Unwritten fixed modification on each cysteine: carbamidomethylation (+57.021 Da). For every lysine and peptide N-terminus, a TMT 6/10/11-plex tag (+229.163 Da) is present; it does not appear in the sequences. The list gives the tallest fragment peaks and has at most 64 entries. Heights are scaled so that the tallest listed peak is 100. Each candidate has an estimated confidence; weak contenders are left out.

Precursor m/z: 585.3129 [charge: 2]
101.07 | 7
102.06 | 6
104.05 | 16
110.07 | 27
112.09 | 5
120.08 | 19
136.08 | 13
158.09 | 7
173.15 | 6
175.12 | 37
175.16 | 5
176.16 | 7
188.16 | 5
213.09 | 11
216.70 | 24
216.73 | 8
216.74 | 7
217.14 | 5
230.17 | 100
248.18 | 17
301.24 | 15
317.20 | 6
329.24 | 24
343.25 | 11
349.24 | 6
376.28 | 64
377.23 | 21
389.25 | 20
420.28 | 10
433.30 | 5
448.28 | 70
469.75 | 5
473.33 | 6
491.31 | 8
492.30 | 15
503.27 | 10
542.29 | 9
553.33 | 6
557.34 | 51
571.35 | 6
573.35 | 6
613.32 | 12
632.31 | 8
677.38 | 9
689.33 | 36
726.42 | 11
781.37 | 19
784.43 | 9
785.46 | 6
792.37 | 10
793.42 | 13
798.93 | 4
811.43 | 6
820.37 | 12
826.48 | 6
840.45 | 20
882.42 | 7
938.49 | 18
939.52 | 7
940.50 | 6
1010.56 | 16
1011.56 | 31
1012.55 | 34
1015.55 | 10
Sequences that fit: {"SYWDTLR": "85%"}
Calculated mass: 1168.6080 Da
Precursor error: +2.8 ppm
Matched intensity: 21%
Bond coverage: 4 of 6
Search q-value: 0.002
Stretches of unproven order: Y2-D4
Explained peaks:
175.12	y1 +R
389.25	y3 +TL
317.20	b1 +S
781.37	b4 +YWD
882.42	b5 +T
158.09	y1-NH3
112.09	Imm-R-NH3
136.08	Imm-Y
230.17	cleaved tag

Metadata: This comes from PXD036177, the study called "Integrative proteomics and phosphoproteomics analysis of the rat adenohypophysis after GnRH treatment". Sample species: Rattus norvegicus. The sample: material: adenohypophysis; multiplexed conditions: negative control and GnRH (gonadorelin) treated. The protein sample was treated with trypsin for digestion. Tandem mass spectra were obtained on Q Exactive HF by means of HCD fragmentation.